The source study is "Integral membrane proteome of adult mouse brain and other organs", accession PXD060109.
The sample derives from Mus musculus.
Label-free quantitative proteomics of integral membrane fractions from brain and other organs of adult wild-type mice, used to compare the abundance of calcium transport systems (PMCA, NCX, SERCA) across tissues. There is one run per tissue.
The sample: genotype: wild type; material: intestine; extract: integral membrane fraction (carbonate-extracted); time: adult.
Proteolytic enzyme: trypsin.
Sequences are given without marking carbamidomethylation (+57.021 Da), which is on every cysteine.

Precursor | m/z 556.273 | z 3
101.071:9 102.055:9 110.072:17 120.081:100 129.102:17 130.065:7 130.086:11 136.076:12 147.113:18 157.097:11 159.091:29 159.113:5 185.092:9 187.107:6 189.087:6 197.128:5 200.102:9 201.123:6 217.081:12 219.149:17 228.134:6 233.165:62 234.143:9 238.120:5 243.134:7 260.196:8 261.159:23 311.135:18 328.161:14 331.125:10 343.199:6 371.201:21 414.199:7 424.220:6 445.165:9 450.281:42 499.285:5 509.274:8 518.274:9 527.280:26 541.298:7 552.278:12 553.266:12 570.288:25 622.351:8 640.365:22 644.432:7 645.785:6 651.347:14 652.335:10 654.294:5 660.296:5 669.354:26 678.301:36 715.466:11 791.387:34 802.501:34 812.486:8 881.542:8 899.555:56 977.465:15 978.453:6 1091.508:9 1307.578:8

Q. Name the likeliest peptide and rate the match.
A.
1. LFVSENWICFHSK (prob. 0.99)

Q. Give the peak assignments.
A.
| m/z | ion |
|---|---|
| 102.055 | imm. E |
| 110.072 | imm. H |
| 120.081 | imm. F |
| 129.102 | y1-H2O |
| 130.086 | y1-NH3 |
| 147.113 | y1 |
| 159.091 | imm. W |
| 159.113 | int(VS-CO) |
| 187.107 | int(VS) |
| 189.087 | int(SE-CO) |
| 217.081 | int(SE) |
| 233.165 | a2 |
| 234.143 | y2 |
| 261.159 | b2 |
| 331.125 | int(SEN) |
| 371.201 | y3 |
| 445.165 | int(CFH) |
| 518.274 | y4 |
| 645.785 | y10-NH3^2 |
| 654.294 | y10^2 |
| 660.296 | y5-H2O |
| 678.301 | y5 |
| 791.387 | y6 |
| 977.465 | y7 |
| 1091.508 | y8 |
| 1307.578 | y10 |
Apparently also in the isolation window: QAQIEVVPSASALIIK (3+), giving b2 200.102, y2 260.196, b3 328.161, b5 570.288, y6 644.432, b6 669.354, y7 715.466, y8 802.501, y9 899.555